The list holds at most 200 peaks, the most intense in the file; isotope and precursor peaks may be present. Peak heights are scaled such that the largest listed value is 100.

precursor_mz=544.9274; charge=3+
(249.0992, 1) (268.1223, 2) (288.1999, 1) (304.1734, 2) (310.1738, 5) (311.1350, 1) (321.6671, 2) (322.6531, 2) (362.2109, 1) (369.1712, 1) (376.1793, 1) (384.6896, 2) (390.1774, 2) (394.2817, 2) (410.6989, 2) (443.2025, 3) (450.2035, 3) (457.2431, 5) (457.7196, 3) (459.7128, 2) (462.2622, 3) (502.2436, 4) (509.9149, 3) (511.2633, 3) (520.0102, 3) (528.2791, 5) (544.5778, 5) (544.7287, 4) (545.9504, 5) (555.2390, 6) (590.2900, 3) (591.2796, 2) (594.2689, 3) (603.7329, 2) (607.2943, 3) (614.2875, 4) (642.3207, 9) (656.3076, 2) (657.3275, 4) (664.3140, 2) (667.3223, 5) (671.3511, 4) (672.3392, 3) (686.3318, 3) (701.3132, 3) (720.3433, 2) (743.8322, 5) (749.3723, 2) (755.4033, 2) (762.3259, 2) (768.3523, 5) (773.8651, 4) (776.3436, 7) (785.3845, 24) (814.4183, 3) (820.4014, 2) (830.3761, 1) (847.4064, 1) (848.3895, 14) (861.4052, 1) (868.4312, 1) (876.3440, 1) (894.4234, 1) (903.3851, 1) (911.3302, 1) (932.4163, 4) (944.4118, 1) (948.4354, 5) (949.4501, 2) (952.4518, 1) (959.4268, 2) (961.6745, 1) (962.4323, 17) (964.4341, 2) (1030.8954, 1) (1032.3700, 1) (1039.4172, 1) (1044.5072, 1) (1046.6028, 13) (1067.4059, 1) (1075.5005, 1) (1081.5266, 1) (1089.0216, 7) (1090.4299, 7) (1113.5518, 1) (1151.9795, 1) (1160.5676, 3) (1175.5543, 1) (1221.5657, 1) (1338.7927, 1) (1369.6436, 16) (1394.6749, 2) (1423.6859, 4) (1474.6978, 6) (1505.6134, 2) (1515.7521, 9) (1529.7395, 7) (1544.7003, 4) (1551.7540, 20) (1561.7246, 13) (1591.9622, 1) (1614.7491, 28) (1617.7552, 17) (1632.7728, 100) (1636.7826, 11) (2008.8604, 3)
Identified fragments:
671.35,y4
785.38,y5
948.44,y6
664.31,y9^2
1474.70,y10
1561.72,y11
443.20,b4
848.39,b7
962.43,b8
555.24,b9^2
743.83,b11^2
768.35,y5-NH3
1044.51,y7-NH3
1544.70,y11-NH3
667.32,b6-H2O
830.38,b7-H2O
944.41,b8-H2O
1632.77,precursor
Candidate sequences:
#1 ASFHELYNM[Oxidation]YK[hydroxyisobutyryl]K	0.85
Theoretical neutral mass: 1631.7654 Da
Precursor mass error: -3.1 ppm
Share of listed intensity explained: 40%
Bond coverage: 9 of 11
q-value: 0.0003
Organism: Mus musculus
Order not shown by the fragments: E5-L6, Y10-K11

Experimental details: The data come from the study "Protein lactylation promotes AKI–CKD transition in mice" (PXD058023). Biological source: Mus musculus. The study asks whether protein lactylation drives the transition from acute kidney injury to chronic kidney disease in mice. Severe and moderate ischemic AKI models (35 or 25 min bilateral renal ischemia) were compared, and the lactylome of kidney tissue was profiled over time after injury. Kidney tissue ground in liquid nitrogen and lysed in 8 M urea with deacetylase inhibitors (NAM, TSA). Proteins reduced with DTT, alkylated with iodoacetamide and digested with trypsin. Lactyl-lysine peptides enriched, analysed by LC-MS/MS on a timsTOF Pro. Experimental condition: material: kidney. Proteolysis was carried out with trypsin. The measurements were made on timsTOF Pro. The peak lists were processed by MaxQuant, which moves fragments of known charge to their 1+ m/z.